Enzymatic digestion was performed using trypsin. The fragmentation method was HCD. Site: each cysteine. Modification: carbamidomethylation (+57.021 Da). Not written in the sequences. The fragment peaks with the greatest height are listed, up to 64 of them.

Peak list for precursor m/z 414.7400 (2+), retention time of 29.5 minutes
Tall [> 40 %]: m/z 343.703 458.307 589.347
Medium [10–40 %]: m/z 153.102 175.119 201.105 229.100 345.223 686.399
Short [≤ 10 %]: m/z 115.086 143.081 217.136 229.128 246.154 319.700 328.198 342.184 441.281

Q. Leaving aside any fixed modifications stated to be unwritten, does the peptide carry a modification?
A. No, none to report.

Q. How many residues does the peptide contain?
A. Residue count: 8.

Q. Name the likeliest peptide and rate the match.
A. AAPMLVAR 99%

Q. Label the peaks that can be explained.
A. y1 (175.119), y2 (246.154), y3 (345.223), y4 (458.307), y5 (589.347), y6 (686.399), y6(2+) (343.703), b2 (143.081), y2-NH3 (229.128), y3-NH3 (328.198), y4-NH3 (441.281), a2 (115.086), int(PM-CO) (201.105), int(PM) (229.100), int(PML) (342.184)

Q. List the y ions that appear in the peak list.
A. y1, y2, y3, y4, y5 and y6.

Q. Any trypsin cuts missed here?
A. None.

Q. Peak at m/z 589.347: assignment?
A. m/z 589.347 is assigned as y5, that is, the last 5 residues (MLVAR), charge 1+.